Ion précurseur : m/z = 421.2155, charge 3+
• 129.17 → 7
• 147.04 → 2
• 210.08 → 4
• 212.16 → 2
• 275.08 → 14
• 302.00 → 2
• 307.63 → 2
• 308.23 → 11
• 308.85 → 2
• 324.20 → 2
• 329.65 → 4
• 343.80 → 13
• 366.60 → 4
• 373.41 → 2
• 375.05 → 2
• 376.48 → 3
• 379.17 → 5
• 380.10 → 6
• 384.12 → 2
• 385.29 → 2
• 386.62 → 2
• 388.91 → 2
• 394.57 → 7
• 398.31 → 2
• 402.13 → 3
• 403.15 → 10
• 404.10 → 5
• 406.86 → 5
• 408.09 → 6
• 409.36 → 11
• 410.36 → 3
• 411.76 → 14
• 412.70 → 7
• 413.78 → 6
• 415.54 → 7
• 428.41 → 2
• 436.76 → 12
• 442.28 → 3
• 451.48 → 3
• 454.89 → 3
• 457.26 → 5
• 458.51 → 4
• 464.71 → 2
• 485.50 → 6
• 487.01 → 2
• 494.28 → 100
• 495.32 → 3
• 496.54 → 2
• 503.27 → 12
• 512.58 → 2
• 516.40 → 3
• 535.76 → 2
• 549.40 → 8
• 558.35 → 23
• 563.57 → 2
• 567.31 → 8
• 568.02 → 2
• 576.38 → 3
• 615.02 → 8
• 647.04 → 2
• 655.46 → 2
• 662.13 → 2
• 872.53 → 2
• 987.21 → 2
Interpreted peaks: 147.04 y1 | 275.08 y2 | 308.23 b5^2 | 343.80 b6^2 | 379.17 b7^2 | 403.15 b3-H2O | 436.76 b8^2 | 494.28 b9^2 | 549.40 b10-H2O^2 | 558.35 b10^2 | 576.38 y5
Suggested sequence: TYRGHAADDKK - 0.99
Mods: none
Chemical formula: C53H84N18O18
Calculated monoisotopic mass: 1260.6211 Da
Mass error: +2.8 ppm
Intensity explained: 49%
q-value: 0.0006
Protein: Small ribosomal subunit protein uS19 (rpsS, A0A2T5IP91)
Location: 79-89
Observed mass: 1260.625 Da
Order taken from the database: T1-H5

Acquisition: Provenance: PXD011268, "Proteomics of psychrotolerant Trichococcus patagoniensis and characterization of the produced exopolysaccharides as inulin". Source organism: Trichococcus patagoniensis. Sample conditions: strain: DSM 18806T; material: cells; treatment: growth at 0 °C; extract: French press lysate, in-gel tryptic digest; fraction: gel slice d. The protease used was trypsin. Note that the data were acquired on LTQ Orbitrap with CID fragmentation. Low-resolution MS/MS; allow 0.5 m/z on fragment masses.